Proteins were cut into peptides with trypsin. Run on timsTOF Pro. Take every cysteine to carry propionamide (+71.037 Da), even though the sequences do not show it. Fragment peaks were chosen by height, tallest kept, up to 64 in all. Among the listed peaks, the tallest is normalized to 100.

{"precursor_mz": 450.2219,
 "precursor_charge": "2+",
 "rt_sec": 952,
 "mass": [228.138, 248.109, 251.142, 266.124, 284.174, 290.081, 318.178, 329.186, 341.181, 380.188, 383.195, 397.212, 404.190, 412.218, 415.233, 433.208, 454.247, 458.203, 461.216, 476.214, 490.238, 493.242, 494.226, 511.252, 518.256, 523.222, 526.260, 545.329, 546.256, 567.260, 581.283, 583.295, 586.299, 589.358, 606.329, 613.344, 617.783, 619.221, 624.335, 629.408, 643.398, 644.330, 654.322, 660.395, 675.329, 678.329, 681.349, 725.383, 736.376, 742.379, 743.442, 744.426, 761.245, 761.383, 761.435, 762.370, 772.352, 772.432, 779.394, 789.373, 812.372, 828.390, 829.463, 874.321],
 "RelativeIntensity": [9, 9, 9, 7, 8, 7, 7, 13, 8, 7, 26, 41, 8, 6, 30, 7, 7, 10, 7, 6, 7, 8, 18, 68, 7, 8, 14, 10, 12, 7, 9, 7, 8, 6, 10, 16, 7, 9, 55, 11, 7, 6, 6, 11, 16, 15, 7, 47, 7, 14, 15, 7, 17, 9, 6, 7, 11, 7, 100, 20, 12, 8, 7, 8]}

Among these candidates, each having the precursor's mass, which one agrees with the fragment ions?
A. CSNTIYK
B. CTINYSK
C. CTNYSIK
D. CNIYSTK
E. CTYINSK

Answer: B

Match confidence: firm
Fragment matches: 248.109: a2; 380.188: y3-NH3; 397.212: y3; 493.242: y4-H2O; 494.226: y4-NH3; 511.252: y4; 606.329: y5-H2O; 624.335: y5; 725.383: y6